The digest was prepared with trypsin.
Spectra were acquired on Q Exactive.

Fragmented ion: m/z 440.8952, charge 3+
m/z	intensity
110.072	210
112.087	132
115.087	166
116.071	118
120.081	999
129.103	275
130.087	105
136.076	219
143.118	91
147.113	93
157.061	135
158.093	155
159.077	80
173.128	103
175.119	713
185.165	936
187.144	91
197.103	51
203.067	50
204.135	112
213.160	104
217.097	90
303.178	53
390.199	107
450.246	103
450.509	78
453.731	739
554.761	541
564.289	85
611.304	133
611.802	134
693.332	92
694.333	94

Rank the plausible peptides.
VISDGRENFQR
Probability: 0.99
Could also be: n/a

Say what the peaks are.
112.087 imm(R-NH3) | 120.081 imm(F) | 158.093 y1-NH3 | 175.119 y1 | 185.165 a2 | 203.067 SD internal | 213.160 b2 | 303.178 y2 | 450.246 y3 | 453.731 y7^2+ | 554.761 y9^2+ | 564.289 y4 | 611.304 y10^2+ | 611.802 y10^2+ iso1 | 693.332 y5

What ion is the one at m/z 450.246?
At m/z 450.246 the ion is y3, which denotes the last 3 residues (FQR), charge 1+.